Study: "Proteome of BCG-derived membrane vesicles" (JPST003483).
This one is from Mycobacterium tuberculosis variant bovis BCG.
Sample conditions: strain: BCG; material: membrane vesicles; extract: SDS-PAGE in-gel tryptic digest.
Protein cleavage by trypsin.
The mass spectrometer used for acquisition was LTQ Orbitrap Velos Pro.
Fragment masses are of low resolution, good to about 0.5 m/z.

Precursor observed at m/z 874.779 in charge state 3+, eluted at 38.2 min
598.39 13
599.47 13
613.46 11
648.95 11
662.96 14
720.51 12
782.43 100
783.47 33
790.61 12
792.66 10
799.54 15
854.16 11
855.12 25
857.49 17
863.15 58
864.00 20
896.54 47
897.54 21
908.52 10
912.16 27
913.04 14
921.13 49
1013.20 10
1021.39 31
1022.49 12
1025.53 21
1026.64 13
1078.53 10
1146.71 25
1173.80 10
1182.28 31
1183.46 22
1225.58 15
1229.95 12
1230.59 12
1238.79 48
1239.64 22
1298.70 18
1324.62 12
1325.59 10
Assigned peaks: 598.39 y6, 613.46 b10²⁺, 662.96 b11²⁺, 720.51 b12²⁺, 782.43 y8, 783.47 y8+i, 799.54 b14²⁺, 855.12 b15-H2O²⁺, 896.54 y9, 897.54 y9+i, 908.52 b7, 921.13 b16²⁺, 1013.20 b18²⁺, 1021.39 b8, 1022.49 b8+i, 1025.53 y10, 1026.64 y10+i, 1078.53 b9, 1146.71 b21²⁺, 1182.28 b22²⁺, 1225.58 b10, 1238.79 b23²⁺, 1298.70 y13, 1324.62 b11, 1325.59 b11+i
Leading candidate: FFDNRDLLGFVDGTENPSGPIAIK
Match confidence: confident, 99%
Monoisotopic mass: 2621.3126 Da
Bonds covered: 13 of 23
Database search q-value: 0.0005
Source protein: Dye-decolorizing peroxidase (dyp, I6Y4U9)
Location: 138-161